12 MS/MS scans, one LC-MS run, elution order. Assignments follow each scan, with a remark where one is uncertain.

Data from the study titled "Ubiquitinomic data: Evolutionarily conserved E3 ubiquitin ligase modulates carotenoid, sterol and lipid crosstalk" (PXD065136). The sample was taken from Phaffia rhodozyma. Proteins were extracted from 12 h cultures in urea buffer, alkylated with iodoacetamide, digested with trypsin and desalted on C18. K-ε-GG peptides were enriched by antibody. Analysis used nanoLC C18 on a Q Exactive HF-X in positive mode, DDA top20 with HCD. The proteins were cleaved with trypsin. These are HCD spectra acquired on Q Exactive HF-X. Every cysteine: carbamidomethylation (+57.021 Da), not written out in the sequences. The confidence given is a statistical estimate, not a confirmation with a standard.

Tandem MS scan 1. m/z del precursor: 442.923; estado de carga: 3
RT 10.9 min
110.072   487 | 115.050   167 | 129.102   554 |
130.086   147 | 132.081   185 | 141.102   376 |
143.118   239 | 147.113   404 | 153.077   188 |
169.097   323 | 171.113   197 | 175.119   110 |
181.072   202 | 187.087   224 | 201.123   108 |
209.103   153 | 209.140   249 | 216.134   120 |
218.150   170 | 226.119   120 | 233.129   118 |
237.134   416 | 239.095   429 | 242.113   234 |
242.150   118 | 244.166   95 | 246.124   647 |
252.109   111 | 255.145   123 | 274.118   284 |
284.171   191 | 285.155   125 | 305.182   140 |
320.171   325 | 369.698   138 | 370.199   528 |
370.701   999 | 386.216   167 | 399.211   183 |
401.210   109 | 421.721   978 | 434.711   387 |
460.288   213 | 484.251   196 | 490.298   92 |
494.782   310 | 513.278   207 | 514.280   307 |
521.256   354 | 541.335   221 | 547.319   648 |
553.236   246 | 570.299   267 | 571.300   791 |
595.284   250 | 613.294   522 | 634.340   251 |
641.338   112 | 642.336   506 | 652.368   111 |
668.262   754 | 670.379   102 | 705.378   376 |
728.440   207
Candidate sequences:
1) VAPAPYPKGGK(gg)K: 0.65
2) VAPAPYPK(gg)GGKK: 0.25
Source protein: 60S ribosomal protein L8 (A0A0F7SPL4) | Residues: 11-22
Explained peaks (best match):
y1	147.113
y6	728.440
y8^2	494.782
b2	171.113
y1-H2O	129.102
y1-NH3	130.086
a2	143.118

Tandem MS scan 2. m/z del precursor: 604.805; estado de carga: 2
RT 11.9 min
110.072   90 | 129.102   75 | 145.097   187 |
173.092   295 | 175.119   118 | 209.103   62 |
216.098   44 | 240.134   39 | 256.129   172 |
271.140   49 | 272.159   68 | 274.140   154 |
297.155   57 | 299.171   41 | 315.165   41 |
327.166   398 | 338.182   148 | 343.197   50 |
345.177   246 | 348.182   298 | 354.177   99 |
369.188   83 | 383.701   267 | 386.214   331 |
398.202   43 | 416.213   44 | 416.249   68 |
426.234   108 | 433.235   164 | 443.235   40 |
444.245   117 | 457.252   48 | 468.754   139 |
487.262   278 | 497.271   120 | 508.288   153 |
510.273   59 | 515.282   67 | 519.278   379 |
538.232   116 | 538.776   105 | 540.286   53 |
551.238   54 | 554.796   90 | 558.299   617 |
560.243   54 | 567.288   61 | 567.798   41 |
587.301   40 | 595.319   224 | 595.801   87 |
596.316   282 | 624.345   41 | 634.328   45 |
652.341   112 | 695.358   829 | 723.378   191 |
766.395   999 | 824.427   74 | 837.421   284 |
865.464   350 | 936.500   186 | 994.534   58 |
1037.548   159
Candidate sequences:
1) EK(gg)NQSGIYR: 0.90
Modified residues: a diglycine remnant of ubiquitin on K2 | Source protein: Uncharacterized protein (A0A0F7SV67) | Residues: 51-59
Explained peaks:
y1	175.119
y2	338.182
y4	508.288
y5	595.319
y6	723.378
y7	837.421
y8^2	540.286
b2-H2O	354.177
precursor-H2O^2	595.801

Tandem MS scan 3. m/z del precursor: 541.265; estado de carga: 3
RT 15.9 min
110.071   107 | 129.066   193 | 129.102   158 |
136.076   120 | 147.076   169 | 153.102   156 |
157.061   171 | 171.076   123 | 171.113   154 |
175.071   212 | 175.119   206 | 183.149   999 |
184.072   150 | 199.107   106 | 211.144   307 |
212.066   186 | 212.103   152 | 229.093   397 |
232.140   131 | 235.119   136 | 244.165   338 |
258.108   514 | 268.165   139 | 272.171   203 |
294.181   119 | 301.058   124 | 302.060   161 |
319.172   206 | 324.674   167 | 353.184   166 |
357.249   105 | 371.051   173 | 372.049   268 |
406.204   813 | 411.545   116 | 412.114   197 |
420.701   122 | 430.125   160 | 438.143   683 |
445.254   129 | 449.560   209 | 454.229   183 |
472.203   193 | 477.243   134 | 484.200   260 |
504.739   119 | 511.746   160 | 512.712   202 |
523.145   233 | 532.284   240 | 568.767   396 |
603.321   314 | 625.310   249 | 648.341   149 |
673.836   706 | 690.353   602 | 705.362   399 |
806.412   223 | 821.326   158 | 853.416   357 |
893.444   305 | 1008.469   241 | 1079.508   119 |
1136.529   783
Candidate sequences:
1) SSTPIGADSTGK(gg)SSGR: 0.99
Modified residues: a diglycine remnant of ubiquitin on K12 | Source protein: Mechanosensitive ion channel protein (A0A0F7ST59) | Residues: 70-85
Explained peaks:
y1	175.119
y2	232.140
y3	319.172
y4	406.204
y5	648.341
y5^2	324.674
y6	705.362
y6^2	353.184
y7	806.412
y8	893.444
y9	1008.469
y9^2	504.739
y10	1079.508
y11	1136.529
y11^2	568.767
y12^2	625.310
y13^2	673.836
y13^3	449.560
b2	175.071
b2-H2O	157.061
b3-H2O	258.108
a2	147.076
PIG internal	268.165
PIGAD internal	454.229

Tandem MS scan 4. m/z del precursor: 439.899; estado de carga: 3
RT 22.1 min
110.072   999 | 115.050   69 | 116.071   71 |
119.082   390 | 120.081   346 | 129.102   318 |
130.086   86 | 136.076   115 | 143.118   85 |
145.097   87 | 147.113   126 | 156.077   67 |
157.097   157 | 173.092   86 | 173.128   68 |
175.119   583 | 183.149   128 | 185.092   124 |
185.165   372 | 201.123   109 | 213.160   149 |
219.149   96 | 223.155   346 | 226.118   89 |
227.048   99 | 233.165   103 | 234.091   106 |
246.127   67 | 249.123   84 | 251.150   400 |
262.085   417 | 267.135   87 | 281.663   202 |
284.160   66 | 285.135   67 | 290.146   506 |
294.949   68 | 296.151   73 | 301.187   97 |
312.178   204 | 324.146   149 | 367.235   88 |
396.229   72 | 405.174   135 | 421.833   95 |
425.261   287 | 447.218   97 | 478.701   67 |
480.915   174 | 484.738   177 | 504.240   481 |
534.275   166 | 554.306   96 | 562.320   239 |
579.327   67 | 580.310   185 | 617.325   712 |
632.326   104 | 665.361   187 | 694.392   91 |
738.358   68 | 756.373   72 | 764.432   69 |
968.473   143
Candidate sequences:
1) HLVSSTMHLHR: 0.99
Modified residues: none | Source protein: Opioid growth factor receptor (OGFr) conserved domain (A0A0F7SN26) | Residues: 26-36
Explained peaks:
y1	175.119
y2	312.178
y3	425.261
y4	562.320
y4^2	281.663
y8	968.473
y8^2	484.738
y9^2	534.275
b2	251.150
b7	756.373
b8^2	447.218
b7-H2O	738.358
a2	223.155
Imm-H	110.072

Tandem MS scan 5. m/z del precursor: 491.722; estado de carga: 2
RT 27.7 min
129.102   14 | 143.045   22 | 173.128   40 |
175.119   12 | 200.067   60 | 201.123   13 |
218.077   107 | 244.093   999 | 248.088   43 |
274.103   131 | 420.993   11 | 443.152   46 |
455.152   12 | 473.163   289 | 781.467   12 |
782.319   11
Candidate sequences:
1) SLACMTDGK: 0.60
Explained peaks:
y7	782.319
b2	201.123
y1-H2O	129.102
a2	173.128

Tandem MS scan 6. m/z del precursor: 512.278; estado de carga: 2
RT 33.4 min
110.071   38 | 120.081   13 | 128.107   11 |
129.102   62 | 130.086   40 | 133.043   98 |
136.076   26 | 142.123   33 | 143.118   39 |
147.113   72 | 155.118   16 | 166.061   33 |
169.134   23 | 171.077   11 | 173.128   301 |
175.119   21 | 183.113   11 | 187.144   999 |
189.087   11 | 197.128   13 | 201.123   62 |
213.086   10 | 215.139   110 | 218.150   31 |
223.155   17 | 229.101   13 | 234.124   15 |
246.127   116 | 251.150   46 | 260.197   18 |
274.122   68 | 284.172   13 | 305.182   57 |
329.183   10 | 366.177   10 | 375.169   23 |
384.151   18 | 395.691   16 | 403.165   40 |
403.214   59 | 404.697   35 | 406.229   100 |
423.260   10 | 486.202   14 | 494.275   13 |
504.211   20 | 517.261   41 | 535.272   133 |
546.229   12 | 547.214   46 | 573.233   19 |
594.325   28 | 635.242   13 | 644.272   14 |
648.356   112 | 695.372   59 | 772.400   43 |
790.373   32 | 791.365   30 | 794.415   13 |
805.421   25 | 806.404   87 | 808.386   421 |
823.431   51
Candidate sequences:
1) TVQTGNYLK: 0.99
Modified residues: none | Source protein: Chromosome condensation complex Condensin, subunit G (A0A0F7SF44) | Residues: 875-883
Explained peaks:
y1	147.113
y2	260.197
y3	423.260
y5	594.325
y6	695.372
y7	823.431
b2	201.123
b3	329.183
y1-H2O	129.102
y1-NH3	130.086
y3-NH3	406.229
y7-H2O	805.421
y7-NH3	806.404
y7-H2O^2	403.214
b2-H2O	183.113
a2	173.128
Imm-Y	136.076
Apparently also in the isolation window: TICIETSAK (2+), giving b2 215.139, y2 218.150, y3 305.182, b3 375.169, y5 535.272, y6 648.356, y7 808.386

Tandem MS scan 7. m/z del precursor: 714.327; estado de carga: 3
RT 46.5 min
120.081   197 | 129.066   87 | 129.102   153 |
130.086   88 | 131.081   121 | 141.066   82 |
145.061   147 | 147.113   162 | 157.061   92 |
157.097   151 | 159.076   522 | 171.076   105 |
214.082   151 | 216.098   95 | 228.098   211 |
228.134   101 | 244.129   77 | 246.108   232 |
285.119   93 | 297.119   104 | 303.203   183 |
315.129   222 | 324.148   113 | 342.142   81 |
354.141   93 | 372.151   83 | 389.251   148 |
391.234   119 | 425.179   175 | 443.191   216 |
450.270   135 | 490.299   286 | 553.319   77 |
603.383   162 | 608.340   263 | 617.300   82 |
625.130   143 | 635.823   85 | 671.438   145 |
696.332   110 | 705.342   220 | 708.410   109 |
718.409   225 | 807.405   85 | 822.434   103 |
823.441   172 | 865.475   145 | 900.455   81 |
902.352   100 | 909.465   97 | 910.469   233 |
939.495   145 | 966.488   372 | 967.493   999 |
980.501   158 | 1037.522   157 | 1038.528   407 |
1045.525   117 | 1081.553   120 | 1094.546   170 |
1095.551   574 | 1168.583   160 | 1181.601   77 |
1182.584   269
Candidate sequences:
1) VGSGEDENNASTDFDITK(gg)K: 0.99
Modified residues: a diglycine remnant of ubiquitin on K18 | Source protein: 60s ribosomal protein l3 (A0A0F7SSD0) | Residues: 286-304
Explained peaks:
y1	147.113
y2	389.251
y3	490.299
y4	603.383
y5	718.409
y6	865.475
y7	980.501
y8	1081.553
y9	1168.583
b2	157.097
b3	244.129
b9	902.352
y1-NH3	130.086
a2	129.102
Imm-F	120.081

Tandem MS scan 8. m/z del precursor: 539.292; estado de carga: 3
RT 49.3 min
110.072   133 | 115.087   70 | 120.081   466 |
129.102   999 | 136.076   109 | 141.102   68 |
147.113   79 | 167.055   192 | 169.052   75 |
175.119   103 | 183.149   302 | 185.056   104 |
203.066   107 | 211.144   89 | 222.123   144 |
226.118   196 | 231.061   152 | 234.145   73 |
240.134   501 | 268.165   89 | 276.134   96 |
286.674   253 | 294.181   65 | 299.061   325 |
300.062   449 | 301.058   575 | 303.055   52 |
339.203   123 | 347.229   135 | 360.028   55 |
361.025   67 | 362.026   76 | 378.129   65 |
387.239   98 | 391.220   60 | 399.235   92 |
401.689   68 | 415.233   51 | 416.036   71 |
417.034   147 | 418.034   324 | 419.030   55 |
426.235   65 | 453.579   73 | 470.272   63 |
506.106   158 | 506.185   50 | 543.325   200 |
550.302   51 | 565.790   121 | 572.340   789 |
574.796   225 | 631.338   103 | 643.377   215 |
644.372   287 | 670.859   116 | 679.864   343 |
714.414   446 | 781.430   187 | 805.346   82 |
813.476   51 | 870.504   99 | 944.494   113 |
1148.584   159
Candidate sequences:
1) EKPIGFYHTGPTLR: 0.99
Modified residues: none | Source protein: 26S proteasome regulatory complex, subunit RPN8/PSMD7 (A0A0F7SF86) | Residues: 95-108
Explained peaks:
y1	175.119
y5	543.325
y6	644.372
y7	781.430
y7^2	391.220
y8	944.494
y10	1148.584
y10^2	574.796
y11^2	631.338
y12^2	679.864
y12^3	453.579
b10^2	565.790
y12-H2O^2	670.859
b2-H2O	240.134
PIG internal	268.165
PIGF internal	415.233
Imm-H	110.072
Imm-F	120.081
Imm-Y	136.076

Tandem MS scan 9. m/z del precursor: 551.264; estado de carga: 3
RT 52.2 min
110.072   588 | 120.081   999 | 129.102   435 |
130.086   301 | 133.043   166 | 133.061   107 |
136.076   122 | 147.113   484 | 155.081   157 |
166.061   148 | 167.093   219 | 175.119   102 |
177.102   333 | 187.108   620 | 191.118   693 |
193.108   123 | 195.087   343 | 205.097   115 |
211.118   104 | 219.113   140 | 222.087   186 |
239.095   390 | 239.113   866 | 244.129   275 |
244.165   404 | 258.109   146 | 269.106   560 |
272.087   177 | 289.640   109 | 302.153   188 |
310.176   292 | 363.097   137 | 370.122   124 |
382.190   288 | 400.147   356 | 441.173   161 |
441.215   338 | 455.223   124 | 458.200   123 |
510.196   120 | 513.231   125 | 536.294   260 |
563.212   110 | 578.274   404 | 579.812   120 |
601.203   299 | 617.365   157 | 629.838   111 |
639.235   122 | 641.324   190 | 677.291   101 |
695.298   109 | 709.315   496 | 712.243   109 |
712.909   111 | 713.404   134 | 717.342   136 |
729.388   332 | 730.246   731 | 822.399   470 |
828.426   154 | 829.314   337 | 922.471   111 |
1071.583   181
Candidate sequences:
1) AFDCSPDGGKPYLPK: 0.90
Modified residues: only the fixed ones | Source protein: asparagine synthase (glutamine-hydrolyzing) (A0A0F7SJB0) | Residues: 478-492
Explained peaks:
y1	147.113
y2	244.165
y5	617.365
y10	1071.583
y10^2	536.294
y11^2	579.812
y13^2	717.342
b2	219.113
y1-H2O	129.102
y1-NH3	130.086
a2	191.118
DCS internal	363.097
PDGGK internal	455.223
Imm-F	120.081
Imm-C(cam)	133.043
Imm-Y	136.076

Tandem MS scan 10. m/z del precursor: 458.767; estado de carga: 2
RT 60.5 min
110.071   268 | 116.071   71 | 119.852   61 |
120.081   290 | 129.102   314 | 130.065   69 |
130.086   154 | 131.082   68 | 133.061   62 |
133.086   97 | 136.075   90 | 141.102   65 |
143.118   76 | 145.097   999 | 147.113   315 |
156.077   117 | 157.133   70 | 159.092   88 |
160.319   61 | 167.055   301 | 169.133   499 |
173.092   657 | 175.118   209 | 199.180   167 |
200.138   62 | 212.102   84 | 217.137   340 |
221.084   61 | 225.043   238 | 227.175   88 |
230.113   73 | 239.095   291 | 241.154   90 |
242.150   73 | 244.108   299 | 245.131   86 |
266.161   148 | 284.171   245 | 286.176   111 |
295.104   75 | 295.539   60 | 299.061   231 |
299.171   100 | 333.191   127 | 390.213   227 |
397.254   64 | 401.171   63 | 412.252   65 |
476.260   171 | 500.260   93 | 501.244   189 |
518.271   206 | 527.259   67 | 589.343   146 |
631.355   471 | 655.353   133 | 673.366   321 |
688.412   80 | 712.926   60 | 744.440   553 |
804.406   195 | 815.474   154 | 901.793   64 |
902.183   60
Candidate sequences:
1) TALIQGWK: 0.99
Modified residues: none | Source protein: Uncharacterized protein (A0A0F7SVW5) | Residues: 148-155
Explained peaks:
y1	147.113
y2	333.191
y3	390.213
y4	518.271
y5	631.355
y6	744.440
y7	815.474
b2	173.092
b3	286.176
y1-H2O	129.102
y1-NH3	130.086
y4-H2O	500.260
y4-NH3	501.244
a2	145.097
IQG internal	299.171
LIQG internal	412.252
Imm-W	159.092

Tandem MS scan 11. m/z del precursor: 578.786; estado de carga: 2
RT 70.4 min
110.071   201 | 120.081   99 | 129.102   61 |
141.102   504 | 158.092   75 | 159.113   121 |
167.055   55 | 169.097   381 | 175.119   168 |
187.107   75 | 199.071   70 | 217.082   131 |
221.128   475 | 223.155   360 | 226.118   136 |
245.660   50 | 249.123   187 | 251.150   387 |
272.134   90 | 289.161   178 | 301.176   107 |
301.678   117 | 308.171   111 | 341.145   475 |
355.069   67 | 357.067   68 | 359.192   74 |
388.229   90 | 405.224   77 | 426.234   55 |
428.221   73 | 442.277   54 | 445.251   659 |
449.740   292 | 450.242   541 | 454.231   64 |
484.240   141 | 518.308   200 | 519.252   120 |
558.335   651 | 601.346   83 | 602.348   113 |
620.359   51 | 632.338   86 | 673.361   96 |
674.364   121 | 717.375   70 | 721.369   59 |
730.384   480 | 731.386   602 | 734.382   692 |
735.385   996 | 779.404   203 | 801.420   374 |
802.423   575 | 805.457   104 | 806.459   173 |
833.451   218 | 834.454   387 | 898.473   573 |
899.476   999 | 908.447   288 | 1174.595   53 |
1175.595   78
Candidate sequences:
1) TFEFITNER: 0.85
Modified residues: none
Explained peaks:
y1	175.119
y4	519.252
y5	632.338
y6	779.404
y7	908.447
b2	249.123
y1-NH3	158.092
a2	221.128
Imm-F	120.081
Apparently also in the isolation window: HIGPLTDVPAGDIGVGGR (3+), giving b2 251.150, y3 289.161, b3 308.171, y4 388.229, b4 405.224, y5 445.251, b5 518.308, y6 558.335, y7 673.361, y8 730.384, b7 734.382, y9 801.420, b8 833.451, y10 898.473

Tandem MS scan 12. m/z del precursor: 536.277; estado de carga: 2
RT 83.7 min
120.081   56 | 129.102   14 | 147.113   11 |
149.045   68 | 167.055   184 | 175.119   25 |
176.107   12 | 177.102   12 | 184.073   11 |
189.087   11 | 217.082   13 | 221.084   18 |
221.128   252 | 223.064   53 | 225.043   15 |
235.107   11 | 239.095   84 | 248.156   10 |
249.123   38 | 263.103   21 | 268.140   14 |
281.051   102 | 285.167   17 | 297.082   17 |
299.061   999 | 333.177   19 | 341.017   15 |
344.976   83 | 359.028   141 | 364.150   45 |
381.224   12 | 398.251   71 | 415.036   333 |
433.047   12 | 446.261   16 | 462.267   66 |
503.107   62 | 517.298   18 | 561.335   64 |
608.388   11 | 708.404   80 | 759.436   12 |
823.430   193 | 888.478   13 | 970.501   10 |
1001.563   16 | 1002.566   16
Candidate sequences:
1) TFDFVSSLR: 0.99
Modified residues: none | Source protein: Cation-transporting ATPase (A0A0F7SWM8) | Residues: 1000-1008
Explained peaks:
y1	175.119
y4	462.267
y5	561.335
y6	708.404
y7	823.430
y8	970.501
b2	249.123
b3	364.150
a2	221.128
Imm-F	120.081